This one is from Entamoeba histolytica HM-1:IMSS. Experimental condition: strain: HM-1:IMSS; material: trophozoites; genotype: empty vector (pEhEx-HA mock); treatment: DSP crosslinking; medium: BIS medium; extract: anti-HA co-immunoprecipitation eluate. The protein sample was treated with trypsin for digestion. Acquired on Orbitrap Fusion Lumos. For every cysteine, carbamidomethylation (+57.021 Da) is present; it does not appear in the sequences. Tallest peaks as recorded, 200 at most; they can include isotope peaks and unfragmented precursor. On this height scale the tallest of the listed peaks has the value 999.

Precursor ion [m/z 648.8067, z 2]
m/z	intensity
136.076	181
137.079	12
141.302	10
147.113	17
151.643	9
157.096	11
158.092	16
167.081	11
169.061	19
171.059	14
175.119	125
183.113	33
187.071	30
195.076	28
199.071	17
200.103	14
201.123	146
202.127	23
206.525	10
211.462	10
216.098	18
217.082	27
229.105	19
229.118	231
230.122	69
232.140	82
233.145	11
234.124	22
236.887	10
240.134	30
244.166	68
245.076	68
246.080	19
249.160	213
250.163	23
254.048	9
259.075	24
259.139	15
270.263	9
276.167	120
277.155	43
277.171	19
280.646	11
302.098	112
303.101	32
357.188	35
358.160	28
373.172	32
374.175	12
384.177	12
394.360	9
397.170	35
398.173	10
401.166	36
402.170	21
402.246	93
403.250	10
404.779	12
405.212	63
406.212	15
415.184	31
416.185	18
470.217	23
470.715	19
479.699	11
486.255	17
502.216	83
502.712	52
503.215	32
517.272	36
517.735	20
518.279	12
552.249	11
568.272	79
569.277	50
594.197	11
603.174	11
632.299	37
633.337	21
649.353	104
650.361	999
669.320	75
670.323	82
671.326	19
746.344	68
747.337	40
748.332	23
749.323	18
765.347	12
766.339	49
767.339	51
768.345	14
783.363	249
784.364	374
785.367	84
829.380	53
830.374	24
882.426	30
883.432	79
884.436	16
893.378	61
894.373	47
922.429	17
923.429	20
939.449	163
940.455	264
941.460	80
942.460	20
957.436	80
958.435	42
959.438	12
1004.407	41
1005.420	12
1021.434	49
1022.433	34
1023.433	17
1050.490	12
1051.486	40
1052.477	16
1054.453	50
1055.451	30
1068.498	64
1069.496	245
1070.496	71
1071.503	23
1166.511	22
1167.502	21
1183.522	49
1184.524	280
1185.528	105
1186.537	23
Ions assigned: y1 +R 175.119, y2 +T 276.167, y3 +E 405.212, y4 +Y 568.272, y5 +T 669.320, y6 +N 783.363, y7 +V 882.426, y8 +G 939.449, y9 +E 1068.498, y10 +D 1183.522, b2 +ID 229.118, b3 +E 358.160, b4 +G 415.184, y1-NH3 158.092, y2-NH3 259.139, y6-H2O 765.347, y6-NH3 766.339, y8-NH3 922.429, y9-H2O 1050.490, b4-H2O 397.170, a2 201.123, int(DEG) 302.098, int(DEGV) 401.166, imm Y 136.076, imm Y iso1 137.079, a2 iso1 202.127, b2 iso1 230.122, y2 iso1 277.171, int(DEG) iso1 303.101, b4-H2O iso1 398.173, int(DEGV) iso1 402.170, y3 iso1 406.212, b4 iso1 416.185, y4 iso1 569.277
Top hit: IDEGVNTYETR
ID confidence: 0.99
Backbone bonds with an ion: 10 of 10; From protein: SH3 domain protein (EHI_187770, C4M9I2); Location: 97-107
Likely co-fragmented peptide: YIQM[Oxidation]NDDGIGR [z=2] - y2 232.140, b2 277.155, y4 402.246, y5 517.272, b4 552.249, y6 632.299, y7 746.344, y8 893.378, y9 1021.434